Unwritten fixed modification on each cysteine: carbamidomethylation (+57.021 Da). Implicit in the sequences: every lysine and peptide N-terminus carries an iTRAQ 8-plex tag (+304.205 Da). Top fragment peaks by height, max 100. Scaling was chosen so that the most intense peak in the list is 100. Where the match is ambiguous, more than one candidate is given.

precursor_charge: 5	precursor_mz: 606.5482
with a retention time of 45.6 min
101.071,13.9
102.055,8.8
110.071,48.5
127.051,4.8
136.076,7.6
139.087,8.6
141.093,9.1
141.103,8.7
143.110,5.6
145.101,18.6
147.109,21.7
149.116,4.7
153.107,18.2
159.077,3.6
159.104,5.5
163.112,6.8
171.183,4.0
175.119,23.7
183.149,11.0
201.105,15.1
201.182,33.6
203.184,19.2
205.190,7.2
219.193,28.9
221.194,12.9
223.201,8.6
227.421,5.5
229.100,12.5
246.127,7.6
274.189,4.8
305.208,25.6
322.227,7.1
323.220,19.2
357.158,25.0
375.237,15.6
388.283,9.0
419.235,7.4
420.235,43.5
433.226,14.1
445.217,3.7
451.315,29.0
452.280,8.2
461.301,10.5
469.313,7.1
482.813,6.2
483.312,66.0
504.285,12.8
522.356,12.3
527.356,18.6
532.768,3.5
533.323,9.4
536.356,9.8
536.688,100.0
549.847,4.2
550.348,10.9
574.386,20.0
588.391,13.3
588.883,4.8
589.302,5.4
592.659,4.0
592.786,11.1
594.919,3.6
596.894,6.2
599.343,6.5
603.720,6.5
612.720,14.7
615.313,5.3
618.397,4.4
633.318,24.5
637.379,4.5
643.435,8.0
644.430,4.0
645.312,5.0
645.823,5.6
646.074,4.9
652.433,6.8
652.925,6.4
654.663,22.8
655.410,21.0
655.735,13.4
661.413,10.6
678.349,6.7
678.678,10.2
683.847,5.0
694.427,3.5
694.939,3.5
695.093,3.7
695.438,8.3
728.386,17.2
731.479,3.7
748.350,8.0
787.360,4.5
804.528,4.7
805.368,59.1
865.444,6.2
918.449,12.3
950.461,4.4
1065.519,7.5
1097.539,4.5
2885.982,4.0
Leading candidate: N(deam)LKPIKPMQFLGDEETVR 0.99
Molecular formula: C115[13C]21H226N33[15N]3O38S
Monoisotopic mass: 3027.7195 Da
Share of listed intensity explained: 39%
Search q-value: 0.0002
Protein: Phosphoglycerate mutase (PGAM1, A0A452FR97)
Location: 223-240
Stretches of unproven order: P4-I5, P7-M8
Labelled peaks: b6+++ (536.688) | b3++ (483.312) | y7+ (805.368) | b1+ (420.235) | PMQ internal (357.158) | y5+ (633.318) | y1+ (175.119) | b9+++ (655.410) | y3+ (375.237) | b8+++ (612.720) | imm Q (101.071) | b5++ (588.391) | y4+ (504.285) | y8+ (918.449) | b2+ (533.323) | imm E (102.055) | y6+ (748.350) | y9+ (1065.519) | y5-H2O+ (615.313) | y2+ (274.189) | b6++ (804.528) | y7-H2O+ (787.360)

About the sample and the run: The biological source of the sample is Capra hircus. The sample: strain: Anhui white goat; material: ovary; itraq mix: prepubertal and pubertal ovaries. The digesting enzyme was trypsin. The instrument used was Q Exactive HF.